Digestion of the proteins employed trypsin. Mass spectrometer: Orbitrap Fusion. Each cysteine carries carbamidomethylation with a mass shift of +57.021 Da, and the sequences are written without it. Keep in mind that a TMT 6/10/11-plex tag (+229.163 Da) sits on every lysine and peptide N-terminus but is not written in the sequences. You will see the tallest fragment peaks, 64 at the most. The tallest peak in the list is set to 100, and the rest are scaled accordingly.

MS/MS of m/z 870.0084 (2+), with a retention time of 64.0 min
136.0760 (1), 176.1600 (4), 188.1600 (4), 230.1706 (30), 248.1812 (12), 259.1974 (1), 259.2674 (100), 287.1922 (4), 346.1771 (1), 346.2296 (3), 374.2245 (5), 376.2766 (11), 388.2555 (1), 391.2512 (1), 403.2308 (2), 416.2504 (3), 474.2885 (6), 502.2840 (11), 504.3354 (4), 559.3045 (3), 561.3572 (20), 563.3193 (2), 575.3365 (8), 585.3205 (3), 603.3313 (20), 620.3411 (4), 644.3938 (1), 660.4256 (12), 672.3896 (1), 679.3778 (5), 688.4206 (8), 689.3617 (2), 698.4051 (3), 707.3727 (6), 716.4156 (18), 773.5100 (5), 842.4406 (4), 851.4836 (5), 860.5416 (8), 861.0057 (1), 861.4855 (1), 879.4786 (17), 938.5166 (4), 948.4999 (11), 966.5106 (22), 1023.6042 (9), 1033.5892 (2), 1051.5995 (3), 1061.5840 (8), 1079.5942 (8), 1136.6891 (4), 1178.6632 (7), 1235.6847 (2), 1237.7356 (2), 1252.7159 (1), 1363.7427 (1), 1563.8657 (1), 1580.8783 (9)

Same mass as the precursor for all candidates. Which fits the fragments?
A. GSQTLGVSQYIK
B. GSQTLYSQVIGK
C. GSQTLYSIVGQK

C

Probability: 99%
Annotated peaks:
- y1, 376.2766
- y2, 504.3354
- y3, 561.3572
- y4, 660.4256
- y5, 773.5100
- y6, 860.5416
- y7, 1023.6042
- y8, 1136.6891
- y9, 1237.7356
- b1, 287.1922
- b2, 374.2245
- b3, 502.2840
- b4, 603.3313
- b5, 716.4156
- b6, 879.4786
- b7, 966.5106
- b8, 1079.5942
- b9, 1178.6632
- b10, 1235.6847
- b11, 1363.7427
- b4-H2O, 585.3205
- b5-H2O, 698.4051
- b7-H2O, 948.4999
- b8-H2O, 1061.5840
- a1, 259.1974
- a2, 346.2296
- a3, 474.2885
- a4, 575.3365
- a5, 688.4206
- a6, 851.4836
- a7, 938.5166
- a8, 1051.5995
- precursor-H2O 2+, 861.0057
- Imm-Y, 136.0760
- tag ion, 230.1706